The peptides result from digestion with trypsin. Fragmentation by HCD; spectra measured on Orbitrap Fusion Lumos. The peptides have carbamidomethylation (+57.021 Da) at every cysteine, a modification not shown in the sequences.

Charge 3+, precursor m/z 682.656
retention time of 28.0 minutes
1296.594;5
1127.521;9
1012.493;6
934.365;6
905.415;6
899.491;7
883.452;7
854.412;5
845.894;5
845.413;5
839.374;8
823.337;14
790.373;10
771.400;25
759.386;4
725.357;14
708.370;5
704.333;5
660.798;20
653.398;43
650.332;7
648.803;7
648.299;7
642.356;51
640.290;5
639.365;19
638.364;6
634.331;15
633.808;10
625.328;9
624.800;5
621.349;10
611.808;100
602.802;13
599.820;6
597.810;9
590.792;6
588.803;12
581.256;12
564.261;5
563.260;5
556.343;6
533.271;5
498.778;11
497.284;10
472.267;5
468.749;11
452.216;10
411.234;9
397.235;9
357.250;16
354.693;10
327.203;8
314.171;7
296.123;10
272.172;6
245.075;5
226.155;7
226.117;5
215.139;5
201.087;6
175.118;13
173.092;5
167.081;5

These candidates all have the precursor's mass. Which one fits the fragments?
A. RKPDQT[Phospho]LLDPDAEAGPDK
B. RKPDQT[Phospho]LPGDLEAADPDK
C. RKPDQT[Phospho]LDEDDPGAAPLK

Selected: C, RKPDQT[Phospho]LDEDDPGAAPLK. A count of matched b and y ions gives 3 for A, 3 for B and 9 for C.

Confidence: confident, 99%
Peak assignments: 226.117 int PGA | 327.203 y7^2 | 354.693 b6-H3PO4^2 | 357.250 y3 | 411.234 b7-H3PO4^2 | 468.749 b8-H3PO4^2 | 497.284 b4 | 533.271 b9-H3PO4^2 | 556.343 y6 | 564.261 y11^2 | 648.299 b11-H3PO4^2 | 648.803 b11-H3PO4^2 M+1 | 653.398 y7 | 883.452 y9 | 1012.493 y10 | 1127.521 y11